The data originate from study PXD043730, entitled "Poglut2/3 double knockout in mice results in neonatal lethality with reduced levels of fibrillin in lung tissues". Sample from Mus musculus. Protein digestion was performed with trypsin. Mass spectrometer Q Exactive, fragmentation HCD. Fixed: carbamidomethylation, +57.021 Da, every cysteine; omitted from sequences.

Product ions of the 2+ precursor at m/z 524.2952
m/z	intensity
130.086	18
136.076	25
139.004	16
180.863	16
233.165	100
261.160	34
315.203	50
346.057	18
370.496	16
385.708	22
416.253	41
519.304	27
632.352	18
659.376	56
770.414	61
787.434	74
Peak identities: y(1)-NH3 (130.086); a(2) (233.165); b(2) (261.160); y(3) (315.203); y(7)-NH3(2+) (385.708); y(4) (416.253); b(5) (632.352); y(6) (659.376); y(7)-NH3 (770.414); y(7) (787.434)
Call: FLQKDTPAK
Chance of being right: 99%
Mods: none; Monoisotopic mass: 1046.5760 Da; Precursor mass error: -0.2 ppm; Intensity explained: 80%; Bond coverage: 4 of 8; Source protein: Periostin (Postn, Q6GUA3); Species: Mus musculus; Order not shown by the fragments: F1-L2, K4-D5, P7-K9